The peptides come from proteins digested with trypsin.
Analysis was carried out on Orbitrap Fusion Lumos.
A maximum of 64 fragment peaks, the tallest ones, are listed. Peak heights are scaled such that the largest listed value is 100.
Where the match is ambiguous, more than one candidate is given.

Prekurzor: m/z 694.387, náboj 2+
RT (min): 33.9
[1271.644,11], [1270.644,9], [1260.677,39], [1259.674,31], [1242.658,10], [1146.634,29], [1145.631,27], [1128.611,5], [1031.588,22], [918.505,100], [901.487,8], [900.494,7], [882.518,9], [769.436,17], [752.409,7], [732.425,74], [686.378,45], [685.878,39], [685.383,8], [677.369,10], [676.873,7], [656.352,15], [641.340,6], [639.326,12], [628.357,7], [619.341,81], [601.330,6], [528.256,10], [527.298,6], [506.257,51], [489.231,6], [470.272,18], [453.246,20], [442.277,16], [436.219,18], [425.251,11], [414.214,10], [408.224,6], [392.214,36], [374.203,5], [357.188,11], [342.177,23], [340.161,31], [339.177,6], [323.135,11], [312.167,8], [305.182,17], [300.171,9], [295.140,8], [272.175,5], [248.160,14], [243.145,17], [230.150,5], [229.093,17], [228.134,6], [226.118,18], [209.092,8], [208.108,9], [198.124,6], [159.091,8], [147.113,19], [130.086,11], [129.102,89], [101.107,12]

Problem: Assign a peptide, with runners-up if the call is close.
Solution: KNNLWILNSGTK (0.99)

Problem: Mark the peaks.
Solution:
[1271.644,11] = ?, [1270.644,9] = ?, [1260.677,39] = y11+ isotope, [1259.674,31] = y11+, [1242.658,10] = y11-NH3+, [1146.634,29] = y10+ isotope, [1145.631,27] = y10+, [1128.611,5] = y10-NH3+, [1031.588,22] = y9+, [918.505,100] = y8+, [901.487,8] = ?, [900.494,7] = y8-H2O+, [882.518,9] = b7+, [769.436,17] = b6+, [752.409,7] = b6-NH3+, [732.425,74] = y7+, [686.378,45] = parent-NH3++ isotope, [685.878,39] = parent-NH3++, [685.383,8] = parent-H2O++, [677.369,10] = ?, [676.873,7] = ?, [656.352,15] = b5+, [641.340,6] = ?, [639.326,12] = b5-NH3+, [628.357,7] = a5+, [619.341,81] = y6+, [601.330,6] = y6-H2O+, [528.256,10] = int(NNLW), [527.298,6] = int(NLWI), [506.257,51] = y5+, [489.231,6] = y5-NH3+, [470.272,18] = b4+, [453.246,20] = b4-NH3+, [442.277,16] = a4+, [436.219,18] = ?, [425.251,11] = ?, [414.214,10] = int(NLW), [408.224,6] = ?, [392.214,36] = y4+, [374.203,5] = y4-H2O+, [357.188,11] = b3+, [342.177,23] = int(NNL), [340.161,31] = b3-NH3+, [339.177,6] = b3-H2O+, [323.135,11] = ?, [312.167,8] = ?, [305.182,17] = y3+, [300.171,9] = int(LW), [295.140,8] = ?, [272.175,5] = int(LW-CO), [248.160,14] = y2+, [243.145,17] = b2+, [230.150,5] = y2-H2O+, [229.093,17] = int(NN), [228.134,6] = int(NL), [226.118,18] = b2-NH3+, [209.092,8] = ?, [208.108,9] = ?, [198.124,6] = ?, [159.091,8] = imm W, [147.113,19] = y1+, [130.086,11] = y1-NH3+, [129.102,89] = y1-H2O+, [101.107,12] = a1+